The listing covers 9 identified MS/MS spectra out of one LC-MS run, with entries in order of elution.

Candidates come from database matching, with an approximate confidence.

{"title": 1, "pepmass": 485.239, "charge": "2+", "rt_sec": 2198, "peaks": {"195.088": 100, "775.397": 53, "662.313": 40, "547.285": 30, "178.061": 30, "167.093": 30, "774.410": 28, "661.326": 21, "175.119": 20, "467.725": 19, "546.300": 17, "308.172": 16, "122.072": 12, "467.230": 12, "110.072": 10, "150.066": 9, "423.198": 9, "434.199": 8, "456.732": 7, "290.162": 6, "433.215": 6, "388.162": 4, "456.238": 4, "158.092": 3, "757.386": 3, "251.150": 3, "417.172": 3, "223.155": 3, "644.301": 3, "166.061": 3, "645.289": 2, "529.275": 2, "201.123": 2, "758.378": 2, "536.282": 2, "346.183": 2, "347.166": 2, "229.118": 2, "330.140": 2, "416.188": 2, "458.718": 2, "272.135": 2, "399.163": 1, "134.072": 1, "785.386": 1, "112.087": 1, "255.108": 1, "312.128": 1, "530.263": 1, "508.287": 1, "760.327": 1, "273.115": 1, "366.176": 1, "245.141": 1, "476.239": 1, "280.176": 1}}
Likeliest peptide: GHLDLSGN[Deamidated]R
Est. probability: 99%
Modified residues: deamidation on N8
Calculated mass: 968.4676 Da
Source protein: Leucine-rich alpha-2-glycoprotein (LRG1, P02750)
Observed mass: 968.463 Da
Residues the ladder does not order: G7-N8
Fragment assignments: {"y1": 175.12, "y3": 347.17, "y4": 434.20, "y5": 547.29, "y6": 662.31, "y7": 775.40, "y8++": 456.73, "b2": 195.09, "b3": 308.17, "b4": 423.20, "b5": 536.28, "y1-NH3": 158.09, "y2-H2O": 272.14, "y3-NH3": 330.14, "y4-H2O": 416.19, "y4-NH3": 417.17, "y5-H2O": 529.28, "y5-NH3": 530.26, "y6-H2O": 644.30, "y6-NH3": 645.29, "y7-H2O": 757.39, "y7-NH3": 758.38, "b3-H2O": 290.16, "a2": 167.09, "a3": 280.18, "a5": 508.29, "precursor-H2O++": 476.24, "LS internal": 201.12, "HL-CO internal": 223.16, "LD internal": 229.12, "HL internal": 251.15, "HLD internal": 366.18, "Imm-H": 110.07, "Imm-R-NH3": 112.09}

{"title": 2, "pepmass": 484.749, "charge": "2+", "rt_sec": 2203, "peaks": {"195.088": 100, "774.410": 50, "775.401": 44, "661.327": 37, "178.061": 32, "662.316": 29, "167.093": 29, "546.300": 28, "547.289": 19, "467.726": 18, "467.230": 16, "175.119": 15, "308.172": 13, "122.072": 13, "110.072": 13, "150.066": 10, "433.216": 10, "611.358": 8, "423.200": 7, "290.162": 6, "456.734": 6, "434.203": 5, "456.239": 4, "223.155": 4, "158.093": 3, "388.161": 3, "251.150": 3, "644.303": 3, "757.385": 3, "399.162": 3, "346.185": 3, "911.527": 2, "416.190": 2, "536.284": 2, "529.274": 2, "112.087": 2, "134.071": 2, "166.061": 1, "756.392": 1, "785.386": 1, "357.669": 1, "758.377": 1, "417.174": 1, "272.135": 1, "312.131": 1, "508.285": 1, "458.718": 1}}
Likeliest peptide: GHLDLSGNR
Est. probability: 99%
Modified residues: none
Calculated mass: 967.4835 Da
Source protein: Leucine-rich alpha-2-glycoprotein (LRG1, P02750)
Observed mass: 967.483 Da
Residues the ladder does not order: G7-N8
Fragment assignments: {"y1": 175.12, "y3": 346.19, "y4": 433.22, "y5": 546.30, "y6": 661.33, "y7": 774.41, "y8++": 456.24, "b2": 195.09, "b3": 308.17, "b4": 423.20, "b5": 536.28, "y1-NH3": 158.09, "y2-NH3": 272.14, "y4-NH3": 416.19, "y5-NH3": 529.27, "y6-NH3": 644.30, "y7-NH3": 757.39, "b3-H2O": 290.16, "a2": 167.09, "a5": 508.29, "HL-CO internal": 223.16, "HL internal": 251.15, "Imm-H": 110.07, "Imm-R-NH3": 112.09}

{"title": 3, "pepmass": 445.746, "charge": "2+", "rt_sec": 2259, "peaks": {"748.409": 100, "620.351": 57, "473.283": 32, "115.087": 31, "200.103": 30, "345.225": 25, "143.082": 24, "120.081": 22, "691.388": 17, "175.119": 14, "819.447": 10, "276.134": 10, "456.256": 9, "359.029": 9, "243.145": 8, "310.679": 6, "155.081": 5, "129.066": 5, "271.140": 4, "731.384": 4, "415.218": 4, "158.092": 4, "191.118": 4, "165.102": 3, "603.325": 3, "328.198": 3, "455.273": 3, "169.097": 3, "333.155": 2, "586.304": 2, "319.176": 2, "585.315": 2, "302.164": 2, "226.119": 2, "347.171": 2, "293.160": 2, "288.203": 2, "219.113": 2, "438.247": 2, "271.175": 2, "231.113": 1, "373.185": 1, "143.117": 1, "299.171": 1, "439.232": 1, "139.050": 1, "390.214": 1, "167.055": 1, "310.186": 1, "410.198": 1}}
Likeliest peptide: AAGAFQGLR
Est. probability: 99%
Modified residues: none
Calculated mass: 889.4770 Da
Source protein: Leucine-rich alpha-2-glycoprotein (LRG1, P02750)
Observed mass: 889.477 Da
Residues the ladder does not order: none
Fragment assignments: {"y1": 175.12, "y2": 288.20, "y3": 345.23, "y4": 473.28, "y5": 620.35, "y5++": 310.68, "y6": 691.39, "y7": 748.41, "y8": 819.45, "b2": 143.08, "b3": 200.10, "b4": 271.14, "y1-NH3": 158.09, "y2-NH3": 271.18, "y3-NH3": 328.20, "y4-H2O": 455.27, "y4-NH3": 456.26, "y5-NH3": 603.33, "y5-NH3++": 302.16, "y7-NH3": 731.38, "a2": 115.09, "a4": 243.15, "AG internal": 129.07, "AF-CO internal": 191.12, "AF internal": 219.11, "FQ internal": 276.13, "QGL internal": 299.17, "FQG internal": 333.16, "AFQ internal": 347.17, "Imm-F": 120.08}

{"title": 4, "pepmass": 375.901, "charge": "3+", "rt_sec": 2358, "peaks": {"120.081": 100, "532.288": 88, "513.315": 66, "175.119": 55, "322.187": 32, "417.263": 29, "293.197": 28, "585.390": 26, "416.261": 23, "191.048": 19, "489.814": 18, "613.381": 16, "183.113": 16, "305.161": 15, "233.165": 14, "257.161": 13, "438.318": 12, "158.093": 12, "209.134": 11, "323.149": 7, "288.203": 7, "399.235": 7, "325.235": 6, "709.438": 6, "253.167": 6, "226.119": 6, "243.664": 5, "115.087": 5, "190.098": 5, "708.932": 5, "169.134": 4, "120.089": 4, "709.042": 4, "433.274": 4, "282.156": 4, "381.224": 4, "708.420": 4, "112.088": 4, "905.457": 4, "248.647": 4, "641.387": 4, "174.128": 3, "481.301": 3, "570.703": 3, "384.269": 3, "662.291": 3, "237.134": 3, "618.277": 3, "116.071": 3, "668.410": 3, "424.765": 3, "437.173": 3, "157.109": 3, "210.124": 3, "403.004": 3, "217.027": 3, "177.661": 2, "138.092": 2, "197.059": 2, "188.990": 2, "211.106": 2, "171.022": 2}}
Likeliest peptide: FLRPVPQLR
Est. probability: 99%
Modified residues: none
Calculated mass: 1124.6818 Da
Source protein: Leucine-rich alpha-2-glycoprotein (LRG1, P02750)
Observed mass: 1124.681 Da
Residues the ladder does not order: P4-V5
Fragment assignments: {"y1": 175.12, "y2": 288.20, "y3": 416.26, "y4": 513.32, "y4++": 257.16, "y6": 709.44, "y7++": 433.27, "y8++": 489.81, "b3": 417.26, "b3++": 209.13, "b5": 613.38, "y1-H2O": 157.11, "y1-NH3": 158.09, "y3-NH3": 399.24, "y4-NH3++": 248.65, "y8-NH3++": 481.30, "a2": 233.17, "a5": 585.39, "PQ internal": 226.12, "Imm-R-NH3": 112.09, "Imm-F": 120.08}

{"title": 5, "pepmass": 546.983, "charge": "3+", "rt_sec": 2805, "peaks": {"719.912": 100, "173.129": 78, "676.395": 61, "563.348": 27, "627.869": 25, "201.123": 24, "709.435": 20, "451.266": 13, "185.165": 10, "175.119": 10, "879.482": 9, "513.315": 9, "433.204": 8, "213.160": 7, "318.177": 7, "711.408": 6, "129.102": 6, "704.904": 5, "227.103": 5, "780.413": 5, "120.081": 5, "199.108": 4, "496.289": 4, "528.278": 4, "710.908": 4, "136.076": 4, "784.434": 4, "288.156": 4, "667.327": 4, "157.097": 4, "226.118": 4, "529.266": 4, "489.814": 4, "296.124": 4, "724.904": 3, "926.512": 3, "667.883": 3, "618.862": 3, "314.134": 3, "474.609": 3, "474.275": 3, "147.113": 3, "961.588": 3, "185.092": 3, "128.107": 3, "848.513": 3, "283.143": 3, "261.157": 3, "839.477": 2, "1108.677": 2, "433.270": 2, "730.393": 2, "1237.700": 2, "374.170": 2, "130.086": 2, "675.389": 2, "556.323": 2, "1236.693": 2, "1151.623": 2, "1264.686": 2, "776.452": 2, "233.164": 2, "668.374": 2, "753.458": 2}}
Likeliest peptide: SLSPEFLRPVPQLR
Est. probability: 99%
Modified residues: none
Calculated mass: 1637.9253 Da
Source protein: Leucine-rich alpha-2-glycoprotein (LRG1, P02750)
Observed mass: 1637.927 Da
Residues the ladder does not order: P9-V10, P11-L13
Fragment assignments: {"y1": 175.12, "y4": 513.32, "y6": 709.44, "y7++": 433.27, "y8++": 489.81, "y9++": 563.35, "y10++": 627.87, "y11++": 676.40, "y11+++": 451.27, "y12++": 719.91, "y13++": 776.45, "b2": 201.12, "b3": 288.16, "y4-NH3": 496.29, "y7-NH3": 848.51, "y8-NH3": 961.59, "y10-NH3": 1237.70, "y10-H2O++": 618.86, "y11-NH3++": 667.88, "y12-H2O++": 710.91, "a2": 173.13, "SP-CO internal": 157.10, "SP internal": 185.09, "PE-CO internal": 199.11, "PQ internal": 226.12, "PE internal": 227.10, "FL-CO internal": 233.16, "FL internal": 261.16, "SPE-H2O internal": 296.12, "SPE internal": 314.13, "PEF internal": 374.17, "Imm-F": 120.08, "y12-H2O++ isotope": 711.41}

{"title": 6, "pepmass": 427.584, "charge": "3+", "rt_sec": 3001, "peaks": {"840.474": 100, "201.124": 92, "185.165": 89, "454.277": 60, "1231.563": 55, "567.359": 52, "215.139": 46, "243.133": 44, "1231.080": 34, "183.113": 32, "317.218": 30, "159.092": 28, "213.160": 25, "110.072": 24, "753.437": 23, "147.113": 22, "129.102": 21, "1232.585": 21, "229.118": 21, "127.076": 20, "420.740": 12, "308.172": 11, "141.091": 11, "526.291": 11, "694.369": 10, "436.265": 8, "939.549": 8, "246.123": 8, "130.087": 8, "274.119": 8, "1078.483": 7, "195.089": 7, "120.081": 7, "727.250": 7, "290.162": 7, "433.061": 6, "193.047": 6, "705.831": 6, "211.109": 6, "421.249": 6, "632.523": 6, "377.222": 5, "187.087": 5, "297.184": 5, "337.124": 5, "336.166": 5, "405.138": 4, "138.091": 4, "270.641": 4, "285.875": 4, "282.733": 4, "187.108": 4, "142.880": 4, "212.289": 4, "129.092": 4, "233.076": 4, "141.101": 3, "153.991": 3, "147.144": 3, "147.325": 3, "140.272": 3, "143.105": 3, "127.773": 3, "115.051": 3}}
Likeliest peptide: VLEVSWLHGLK
Est. probability: 99%
Modified residues: none
Calculated mass: 1279.7289 Da
Source protein: Leucine-rich alpha-2-glycoprotein (LRG1, P02750)
Observed mass: 1279.730 Da
Residues the ladder does not order: V1-L2, G9-L10
Fragment assignments: {"y1": 147.11, "y3": 317.22, "y4": 454.28, "y5": 567.36, "y6": 753.44, "y6++": 377.22, "y7": 840.47, "y7++": 420.74, "y8": 939.55, "b2": 213.16, "y1-H2O": 129.10, "y1-NH3": 130.09, "y4-H2O": 436.27, "a2": 185.17, "VS internal": 187.11, "HG internal": 195.09, "EV-CO internal": 201.12, "EV-H2O internal": 211.11, "LE-CO internal": 215.14, "EV internal": 229.12, "LE internal": 243.13, "SW-CO internal": 246.12, "SW internal": 274.12, "LHG internal": 308.17, "Imm-H": 110.07, "Imm-W": 159.09}

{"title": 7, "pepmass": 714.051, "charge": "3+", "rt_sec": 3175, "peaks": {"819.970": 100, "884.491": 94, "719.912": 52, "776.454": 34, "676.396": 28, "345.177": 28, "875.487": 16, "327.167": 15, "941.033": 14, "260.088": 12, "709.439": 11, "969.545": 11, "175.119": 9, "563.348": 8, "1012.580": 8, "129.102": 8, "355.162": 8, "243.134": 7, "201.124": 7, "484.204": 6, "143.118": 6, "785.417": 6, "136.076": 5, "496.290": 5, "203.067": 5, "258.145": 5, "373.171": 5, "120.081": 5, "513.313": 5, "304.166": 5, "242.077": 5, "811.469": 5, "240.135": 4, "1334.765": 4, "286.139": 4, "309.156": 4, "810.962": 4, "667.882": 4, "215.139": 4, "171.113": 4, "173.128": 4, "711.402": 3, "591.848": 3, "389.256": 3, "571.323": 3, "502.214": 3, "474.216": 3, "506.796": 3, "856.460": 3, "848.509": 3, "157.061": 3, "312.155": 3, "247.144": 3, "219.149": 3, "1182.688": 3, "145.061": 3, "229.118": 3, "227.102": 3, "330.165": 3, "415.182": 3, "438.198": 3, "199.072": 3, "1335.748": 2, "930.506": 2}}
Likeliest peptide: SN[Deamidated]GLESLSPEFLRPVPQLR
Est. probability: 99%
Modified residues: deamidation on N2
Calculated mass: 2139.1324 Da
Source protein: Leucine-rich alpha-2-glycoprotein (LRG1, P02750)
Observed mass: 2139.131 Da
Residues the ladder does not order: S1-N2, P9-E10, F11-R13, P14-V15, P16-L18
Fragment assignments: {"y1": 175.12, "y4": 513.31, "y6": 709.44, "y9++": 563.35, "y11++": 676.40, "y12++": 719.91, "y13++": 776.45, "y14++": 819.97, "y15++": 884.49, "y16++": 941.03, "y17++": 969.55, "b2": 203.07, "b3": 260.09, "b4": 373.17, "b5": 502.21, "y4-NH3": 496.29, "y7-NH3": 848.51, "y11-NH3": 1334.77, "y11-NH3++": 667.88, "y12-NH3++": 711.40, "y14-H2O++": 810.96, "y15-H2O++": 875.49, "b3-H2O": 242.08, "b4-H2O": 355.16, "b5-H2O": 484.20, "a4": 345.18, "a5": 474.22, "GL-CO internal": 143.12, "GL internal": 171.11, "SL-CO internal": 173.13, "SL internal": 201.12, "LE-CO internal": 215.14, "PE internal": 227.10, "LE internal": 243.13, "N[Deamidated]GL internal": 286.14, "LES-H2O internal": 312.16, "LES internal": 330.17, "N[Deamidated]GLE internal": 415.18, "Imm-F": 120.08, "y14-H2O++ isotope": 811.47}

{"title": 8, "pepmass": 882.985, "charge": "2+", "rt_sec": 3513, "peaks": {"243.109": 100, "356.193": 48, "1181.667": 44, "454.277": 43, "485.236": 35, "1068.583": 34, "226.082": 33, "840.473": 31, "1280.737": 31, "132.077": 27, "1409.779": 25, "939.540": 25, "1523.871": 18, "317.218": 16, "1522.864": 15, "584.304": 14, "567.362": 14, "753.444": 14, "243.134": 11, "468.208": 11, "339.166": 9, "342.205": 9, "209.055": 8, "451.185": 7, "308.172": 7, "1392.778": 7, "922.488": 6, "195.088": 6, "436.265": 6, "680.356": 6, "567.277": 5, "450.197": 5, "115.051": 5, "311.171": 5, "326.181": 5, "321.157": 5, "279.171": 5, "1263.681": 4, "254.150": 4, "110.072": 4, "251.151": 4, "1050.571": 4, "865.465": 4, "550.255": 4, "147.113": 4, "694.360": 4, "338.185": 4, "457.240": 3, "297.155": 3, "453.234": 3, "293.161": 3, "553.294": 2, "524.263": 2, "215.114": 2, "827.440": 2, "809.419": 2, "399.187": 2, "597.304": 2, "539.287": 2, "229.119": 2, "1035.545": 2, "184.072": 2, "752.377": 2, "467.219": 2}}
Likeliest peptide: NQLEVLEVSWLHGLK
Est. probability: 99%
Modified residues: none
Calculated mass: 1763.9570 Da
Source protein: Leucine-rich alpha-2-glycoprotein (LRG1, P02750)
Observed mass: 1763.955 Da
Residues the ladder does not order: N1-Q2, G13-L14
Fragment assignments: {"y1": 147.11, "y3": 317.22, "y4": 454.28, "y5": 567.36, "y6": 753.44, "y7": 840.47, "y8": 939.54, "y9": 1068.58, "y10": 1181.67, "y11": 1280.74, "y12": 1409.78, "y13": 1522.86, "b2": 243.11, "b3": 356.19, "b4": 485.24, "b5": 584.30, "y4-H2O": 436.27, "y9-H2O": 1050.57, "b2-NH3": 226.08, "b3-H2O": 338.19, "b3-NH3": 339.17, "b4-NH3": 468.21, "b5-NH3": 567.28, "b6-NH3": 680.36, "a2": 215.11, "a4": 457.24, "HG internal": 195.09, "EV internal": 229.12, "LE internal": 243.13, "LH internal": 251.15, "LHG internal": 308.17, "LEV internal": 342.21, "SWLH internal": 524.26, "Imm-H": 110.07, "y13 isotope": 1523.87}

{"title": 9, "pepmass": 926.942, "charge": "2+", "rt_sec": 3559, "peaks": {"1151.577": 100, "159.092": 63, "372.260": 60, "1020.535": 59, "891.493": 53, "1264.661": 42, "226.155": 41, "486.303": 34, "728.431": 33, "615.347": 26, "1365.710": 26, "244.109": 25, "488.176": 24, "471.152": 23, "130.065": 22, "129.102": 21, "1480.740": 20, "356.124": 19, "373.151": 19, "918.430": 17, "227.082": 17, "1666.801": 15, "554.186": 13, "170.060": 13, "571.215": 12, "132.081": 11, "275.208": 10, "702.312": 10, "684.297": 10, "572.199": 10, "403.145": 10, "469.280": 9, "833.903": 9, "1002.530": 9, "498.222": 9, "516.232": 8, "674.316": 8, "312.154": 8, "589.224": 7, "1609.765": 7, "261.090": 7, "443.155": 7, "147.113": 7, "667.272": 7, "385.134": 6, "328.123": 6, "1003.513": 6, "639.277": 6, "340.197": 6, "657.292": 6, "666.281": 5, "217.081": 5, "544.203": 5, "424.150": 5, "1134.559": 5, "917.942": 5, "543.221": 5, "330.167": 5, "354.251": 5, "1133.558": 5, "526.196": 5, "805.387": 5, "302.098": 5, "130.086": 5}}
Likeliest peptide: WGEDTLMEYLENPKK
Est. probability: 99%
Modified residues: none
Calculated mass: 1851.8713 Da
Source protein: Cytochrome c (CYCS, P99999)
Observed mass: 1851.869 Da
Residues the ladder does not order: none
Fragment assignments: {"y1": 147.11, "y2": 275.21, "y3": 372.26, "y4": 486.30, "y5": 615.35, "y6": 728.43, "y7": 891.49, "y8": 1020.54, "y9": 1151.58, "y10": 1264.66, "y11": 1365.71, "y12": 1480.74, "y13": 1609.77, "y13++": 805.39, "y14": 1666.80, "y14++": 833.90, "b2": 244.11, "b3": 373.15, "b4": 488.18, "b5": 589.22, "b6": 702.31, "y1-H2O": 129.10, "y1-NH3": 130.09, "y3-H2O": 354.25, "y4-NH3": 469.28, "y8-H2O": 1002.53, "y8-NH3": 1003.51, "y9-H2O": 1133.56, "y9-NH3": 1134.56, "b5-H2O": 571.22, "b6-H2O": 684.30, "a6": 674.32, "precursor-H2O++": 917.94, "precursor-NH3++": 918.43, "DT internal": 217.08, "PK internal": 226.16, "ME internal": 261.09, "GED internal": 302.10, "DTL-H2O internal": 312.15, "DTL internal": 330.17, "NPK internal": 340.20, "GEDT internal": 403.15, "Imm-W": 159.09}

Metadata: The specimen is from Homo sapiens. Fragmentation used: HCD.